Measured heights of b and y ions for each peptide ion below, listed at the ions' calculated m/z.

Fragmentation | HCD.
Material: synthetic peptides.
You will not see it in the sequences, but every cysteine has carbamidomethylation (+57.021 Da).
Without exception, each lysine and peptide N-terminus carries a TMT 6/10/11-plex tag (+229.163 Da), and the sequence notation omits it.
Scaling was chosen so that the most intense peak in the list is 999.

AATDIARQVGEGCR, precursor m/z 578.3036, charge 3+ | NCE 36
175.119=180 y1+
301.207=70 b1+
335.150=10 y2+
372.244=50 b2+
392.171=210 y3+
464.774=130 b7++
473.292=50 b3+
481.235=20 y8++
516.754=30 y9++
521.214=30 y4+
528.804=70 b8++
573.296=999 y10++
588.319=809 b4+
606.849=80 b10++
630.809=20 y11++
671.370=220 b11++
677.304=140 y6+
681.333=30 y12++
699.881=140 b12++
701.403=160 b5+
716.852=70 y13++
772.440=80 b6+
779.896=130 b13++
805.362=160 y7+

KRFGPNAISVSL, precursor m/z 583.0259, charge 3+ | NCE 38
132.102=260 y1+
219.134=500 y2+
318.202=10 y3+
372.268=10 b2++
579.861=160 b6++
615.380=559 b7++
671.922=390 b8++
715.438=999 b9++
764.972=160 b10++
808.488=70 b11++

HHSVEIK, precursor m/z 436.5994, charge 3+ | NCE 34
252.648=370 b2++
296.164=999 b3++
345.698=130 b4++
367.229=679 b1+
376.276=769 y1+
410.219=300 b5++
466.761=30 b6++
471.285=90 y6++
489.360=609 y2+
504.288=190 b2+
591.320=120 b3+
618.402=759 y3+
690.388=20 b4+
717.471=250 y4+
804.503=110 y5+
819.431=30 b5+

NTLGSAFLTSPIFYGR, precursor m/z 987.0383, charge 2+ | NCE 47
175.119=609 y1+
232.140=180 y2+
344.213=999 b1+
395.204=130 y3+
445.261=829 b2+
542.272=180 y4+
558.345=300 b3+
615.366=310 b4+
702.398=450 b5+
752.409=130 y6+
773.435=619 b6+
839.441=110 y7+
920.504=320 b7+
940.489=80 y8+
1033.588=50 b8+

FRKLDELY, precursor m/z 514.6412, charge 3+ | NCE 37
182.081=800 y1+
267.173=100 b2++
295.165=150 y2+
377.239=50 b1+
445.802=100 b3++
502.344=100 b4++
533.340=50 b2+
559.858=999 b5++
624.379=700 b6++
680.921=150 b7++

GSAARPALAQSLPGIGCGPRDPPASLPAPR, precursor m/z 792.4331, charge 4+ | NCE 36
175.119=77 y1+
272.172=38 y2+
336.703=115 b5++
440.262=77 y4+
453.264=77 y9++
512.809=38 b9++
516.298=38 b4+
576.838=77 b10++
620.354=192 b11++
676.896=269 b12++
716.395=38 b20+++
753.933=154 b14++
754.737=884 b21+++
774.391=38 y15++
808.468=77 y8+
810.475=77 b15++
838.986=38 b16++
859.444=38 y17++
872.129=115 b25+++
905.520=999 y9+
907.970=384 y18++
909.824=154 b26+++
919.001=38 b17++
947.512=38 b18++
964.512=38 y19++
965.854=77 b28+++
1008.028=115 y20++
1020.547=38 y10+
1072.057=38 y21++
1107.576=77 y22++
1131.602=38 b21++
1248.163=77 y25++

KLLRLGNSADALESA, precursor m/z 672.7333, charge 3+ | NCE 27
177.087=999 y2+
306.130=146 y3+
419.214=24 y4+
670.943=24 b8++
706.461=73 b9++
763.975=439 b10++
799.493=877 b11++
856.035=707 b12++
920.556=829 b13++

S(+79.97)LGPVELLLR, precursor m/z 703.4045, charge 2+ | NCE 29
175.119=999 y1+
288.203=150 y2+
397.169=859 b1+
401.287=150 y3+
510.253=150 b2+
514.371=739 y4+
567.274=440 b3+
643.414=170 y5+
763.395=130 b5+
839.535=430 y7+
892.438=549 b6+
896.556=749 y8+
1005.522=240 b7+
1009.640=759 y9+
1118.606=200 b8+
1231.690=260 b9+

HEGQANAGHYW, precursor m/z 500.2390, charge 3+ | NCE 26
184.118=40 b1++
205.097=180 y1+
248.639=100 b2++
277.150=200 b3++
317.143=10 y5++
341.180=999 b4++
367.229=310 b1+
368.160=280 y2+
374.164=30 y6++
376.698=370 b5++
409.683=20 y7++
433.720=270 b6++
469.238=150 b7++
496.272=190 b2+
497.749=220 b8++
505.219=80 y3+
553.293=440 b3+
562.241=210 y4+
566.278=559 b9++
633.278=280 y5+
647.810=120 b10++
681.352=280 b4+
747.321=450 y6+
752.389=130 b5+
818.358=420 y7+
866.432=40 b6+
937.469=50 b7+
946.417=30 y8+
994.490=230 b8+
1003.438=30 y9+

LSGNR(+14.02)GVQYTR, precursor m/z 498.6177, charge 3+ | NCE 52
175.119=999 y1+
276.167=230 y2+
343.254=350 b1+
386.237=100 b5++
414.748=160 b6++
430.286=250 b2+
439.230=150 y3+
464.282=60 b7++
487.308=240 b3+
528.312=70 b8++
567.289=250 y4+
601.351=180 b4+
666.357=80 y5+
723.378=280 y6+

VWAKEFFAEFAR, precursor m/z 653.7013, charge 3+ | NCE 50
175.119=999 y1+
246.156=150 y2+
329.239=769 b1+
393.224=350 y3+
472.310=160 b4++
515.318=280 b2+
522.267=70 y4+
536.831=420 b5++
586.355=200 b3+
593.304=110 y5+
610.366=230 b6++
683.900=60 b7++
740.373=80 y6+
887.441=110 y7+
1016.484=40 y8+

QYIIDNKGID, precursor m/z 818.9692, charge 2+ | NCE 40
358.229=999 b1+
521.292=839 b2+
634.376=579 b3+
661.408=170 y4+
667.398=90 b7++
695.908=140 b8++
747.460=180 b4+
752.450=60 b9++
775.451=390 y5+
862.487=360 b5+
890.478=150 y6+
976.530=110 b6+
1003.562=130 y7+
1116.646=70 y8+
1279.710=60 y9+

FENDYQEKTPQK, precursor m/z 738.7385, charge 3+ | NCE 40
301.197=30 y3++
376.276=460 y1+
377.239=240 b1+
504.334=120 y2+
506.281=250 b2+
530.350=120 y5++
594.871=50 y6++
601.387=999 y3+
620.324=130 b3+
658.901=40 y7++
702.435=270 y4+
735.351=769 b4+
740.432=170 y8++
756.890=130 b8++
797.946=30 y9++
807.414=60 b9++
854.967=40 y10++
898.414=150 b5+
919.488=40 y11++
919.970=50 b11++
1026.473=160 b6+
1059.693=30 y5+
1155.516=170 b7+
1188.735=20 y6+
1512.773=10 b8+
1613.821=10 b9+

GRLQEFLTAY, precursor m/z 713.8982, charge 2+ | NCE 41
182.081=430 y1+
253.118=160 y2+
287.192=30 b1+
354.166=30 y3+
407.243=999 b5++
443.293=80 b2+
480.777=789 b6++
537.319=490 b7++
556.377=120 b3+
587.843=210 b8++
623.361=40 b9++
684.435=80 b4+
813.478=490 b5+
960.546=350 b6+
1073.630=120 b7+
1174.678=60 b8+